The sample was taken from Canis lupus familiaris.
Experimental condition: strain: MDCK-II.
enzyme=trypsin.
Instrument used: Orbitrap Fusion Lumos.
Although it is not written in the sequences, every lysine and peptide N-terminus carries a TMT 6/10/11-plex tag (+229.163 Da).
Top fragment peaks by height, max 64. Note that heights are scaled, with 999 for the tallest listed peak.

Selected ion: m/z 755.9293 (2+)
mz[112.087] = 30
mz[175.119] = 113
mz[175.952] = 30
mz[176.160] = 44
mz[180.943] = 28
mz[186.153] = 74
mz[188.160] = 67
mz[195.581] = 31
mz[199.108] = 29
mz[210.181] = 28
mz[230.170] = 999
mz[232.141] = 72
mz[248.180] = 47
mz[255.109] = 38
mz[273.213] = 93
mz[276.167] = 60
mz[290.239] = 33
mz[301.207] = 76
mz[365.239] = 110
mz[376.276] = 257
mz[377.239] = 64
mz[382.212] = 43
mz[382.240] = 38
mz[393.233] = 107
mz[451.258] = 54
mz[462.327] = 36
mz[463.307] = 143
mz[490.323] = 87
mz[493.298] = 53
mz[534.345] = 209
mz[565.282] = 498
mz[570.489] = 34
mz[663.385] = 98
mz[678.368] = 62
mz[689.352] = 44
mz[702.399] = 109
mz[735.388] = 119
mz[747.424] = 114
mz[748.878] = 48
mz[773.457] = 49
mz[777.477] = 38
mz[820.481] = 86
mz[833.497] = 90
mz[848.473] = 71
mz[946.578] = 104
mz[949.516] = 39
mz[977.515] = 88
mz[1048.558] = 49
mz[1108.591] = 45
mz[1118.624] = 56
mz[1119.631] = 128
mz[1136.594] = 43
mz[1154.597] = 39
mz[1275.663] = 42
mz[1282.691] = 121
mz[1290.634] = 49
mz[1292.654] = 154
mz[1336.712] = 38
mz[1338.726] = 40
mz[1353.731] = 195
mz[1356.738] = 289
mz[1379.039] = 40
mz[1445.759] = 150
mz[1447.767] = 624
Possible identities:
1) YGDLGLEASK	0.99
Molecular formula: C62[13C]8H113N13[15N]2O21
Monoisotopic mass: 1509.8445 Da
Mass error: -0.3 ppm
Intensity explained: 48%
Backbone bonds with an ion: 8 of 9
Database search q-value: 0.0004
Ions assigned:
230.170  tag ion
565.282  b3
376.276  y1
534.345  y3
463.307  y2
735.388  b5
747.424  p-NH3²⁺
365.239  a1
393.233  b1
946.578  y7
663.385  y4
833.497  y6
977.515  b7
820.481  a6
848.473  b6
678.368  b4
1118.624  y9
1048.558  b8
949.516  a7